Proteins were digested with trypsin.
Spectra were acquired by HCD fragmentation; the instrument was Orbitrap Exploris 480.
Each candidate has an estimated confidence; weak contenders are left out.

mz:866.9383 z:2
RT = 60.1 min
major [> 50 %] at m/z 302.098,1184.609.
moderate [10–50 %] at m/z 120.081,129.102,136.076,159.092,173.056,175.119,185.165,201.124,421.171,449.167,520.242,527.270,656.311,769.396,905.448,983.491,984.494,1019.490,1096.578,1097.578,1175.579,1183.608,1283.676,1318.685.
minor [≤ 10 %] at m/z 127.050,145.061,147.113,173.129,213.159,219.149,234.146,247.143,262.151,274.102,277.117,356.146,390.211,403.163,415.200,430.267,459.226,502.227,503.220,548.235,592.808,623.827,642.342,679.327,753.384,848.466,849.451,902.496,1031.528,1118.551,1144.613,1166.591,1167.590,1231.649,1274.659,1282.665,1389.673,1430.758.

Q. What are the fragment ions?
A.
y1 +R	175.119
y8	905.448
y9 +N	1019.490
y10 +V	1118.551
y11 +G	1175.579
y12 +V	1274.659
y13 +D	1389.673
b2 +VL	213.159
b4 +MD	459.226
a2	185.165
imm(F)	120.081

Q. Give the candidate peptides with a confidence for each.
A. VLMDVGVNPSVNFGER
Est. probability: 0.99

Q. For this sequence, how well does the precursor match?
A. Theoretical m/z = 866.9380, thus error = +0.4 ppm.

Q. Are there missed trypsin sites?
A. Zero missed sites.